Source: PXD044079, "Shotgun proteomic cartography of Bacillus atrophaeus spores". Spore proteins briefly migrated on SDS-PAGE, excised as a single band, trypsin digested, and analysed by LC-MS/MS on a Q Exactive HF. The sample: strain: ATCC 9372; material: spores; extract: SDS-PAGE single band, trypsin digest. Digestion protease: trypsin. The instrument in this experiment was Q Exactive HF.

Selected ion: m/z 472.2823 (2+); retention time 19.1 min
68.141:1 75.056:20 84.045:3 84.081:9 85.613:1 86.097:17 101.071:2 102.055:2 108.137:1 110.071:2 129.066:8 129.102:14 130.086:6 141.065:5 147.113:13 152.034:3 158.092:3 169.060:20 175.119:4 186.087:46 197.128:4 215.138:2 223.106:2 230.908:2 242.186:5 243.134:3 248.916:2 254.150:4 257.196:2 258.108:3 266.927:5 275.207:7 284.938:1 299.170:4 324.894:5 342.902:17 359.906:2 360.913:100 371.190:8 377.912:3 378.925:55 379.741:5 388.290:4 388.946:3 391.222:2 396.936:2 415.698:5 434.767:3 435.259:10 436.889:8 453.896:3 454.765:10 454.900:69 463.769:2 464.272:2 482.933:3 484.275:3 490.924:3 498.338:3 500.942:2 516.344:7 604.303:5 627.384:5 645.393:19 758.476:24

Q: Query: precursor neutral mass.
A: From (m/z − 1.00728) × 2 we get 942.550 Da.

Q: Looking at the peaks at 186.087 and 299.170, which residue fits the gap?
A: The gap equals 113.083 and corresponds to leucine or isoleucine (L/I), which has a residue mass of 113.084.

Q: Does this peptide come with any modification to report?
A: None to report.

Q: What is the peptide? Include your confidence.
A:
1. GQIEQLKK (near certain, 99%)

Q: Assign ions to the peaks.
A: 84.045 = imm. E-H2O | 84.081 = imm. K-NH3 | 86.097 = imm. L/I | 101.071 = imm. Q | 102.055 = imm. E | 129.102 = y1-H2O+ | 130.086 = y1-NH3+ | 147.113 = y1+ | 158.092 = a2+ | 169.060 = b2-NH3+ | 186.087 = b2+ | 257.196 = y2-H2O+ | 275.207 = y2+ | 299.170 = b3+ | 371.190 = QIE internal | 379.741 = y6++ | 388.290 = y3+ | 434.767 = y7-H2O++ | 435.259 = y7-NH3++ | 463.769 = prec-NH3++ | 484.275 = IEQL internal | 498.338 = y4-H2O+ | 516.344 = y4+ | 627.384 = y5-H2O+ | 645.393 = y5+ | 758.476 = y6+

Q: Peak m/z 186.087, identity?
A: The peak at m/z 186.087 is b2+: the first 2 residues (GQ), charge 1+.

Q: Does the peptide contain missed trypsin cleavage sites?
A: Yes: after K7 (1 in all).

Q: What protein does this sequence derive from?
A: YugK (BATR1942_13525, A0ABM5M0D3), residues 17 to 24.

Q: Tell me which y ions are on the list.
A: y1, y2, y3, y4, y5 and y6.